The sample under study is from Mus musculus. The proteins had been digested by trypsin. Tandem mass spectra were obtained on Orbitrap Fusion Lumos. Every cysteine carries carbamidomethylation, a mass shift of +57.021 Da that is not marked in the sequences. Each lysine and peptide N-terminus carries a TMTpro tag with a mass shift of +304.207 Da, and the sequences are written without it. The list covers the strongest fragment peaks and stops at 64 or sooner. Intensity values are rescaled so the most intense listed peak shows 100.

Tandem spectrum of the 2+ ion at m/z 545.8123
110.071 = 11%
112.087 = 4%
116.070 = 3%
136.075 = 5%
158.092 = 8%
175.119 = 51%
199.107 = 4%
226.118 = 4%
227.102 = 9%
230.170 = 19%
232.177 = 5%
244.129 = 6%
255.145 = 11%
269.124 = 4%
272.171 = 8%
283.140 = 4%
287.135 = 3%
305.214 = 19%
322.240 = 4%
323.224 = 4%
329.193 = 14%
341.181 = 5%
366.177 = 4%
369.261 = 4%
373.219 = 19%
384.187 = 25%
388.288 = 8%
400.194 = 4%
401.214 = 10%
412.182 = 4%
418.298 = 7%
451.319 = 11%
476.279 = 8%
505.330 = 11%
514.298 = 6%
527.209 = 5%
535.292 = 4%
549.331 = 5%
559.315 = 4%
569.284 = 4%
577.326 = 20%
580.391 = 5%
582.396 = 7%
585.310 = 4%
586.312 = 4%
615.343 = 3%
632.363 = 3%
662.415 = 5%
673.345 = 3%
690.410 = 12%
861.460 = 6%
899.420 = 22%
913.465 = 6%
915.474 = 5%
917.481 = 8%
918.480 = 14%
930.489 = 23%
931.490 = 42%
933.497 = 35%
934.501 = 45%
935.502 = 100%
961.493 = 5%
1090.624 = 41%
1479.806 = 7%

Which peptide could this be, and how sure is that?
1. GNTLPER, 0.95

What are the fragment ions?
112.087 imm. R-NH3, 158.092 y1-NH3, 175.119 y1, 287.135 y2-NH3, 305.214 intact tag, 384.187 y3-NH3, 401.214 y3, 476.279 b2, 514.298 y4, 549.331 a3, 559.315 b3-H2O, 577.326 b3, 615.343 y5, 662.415 a4, 690.410 b4, 1090.624 parent

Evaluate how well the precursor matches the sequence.
Calculated m/z: 545.8124; error: -0.2 ppm.

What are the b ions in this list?
b2, b3 and b4.

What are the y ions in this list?
y1, y3, y4 and y5.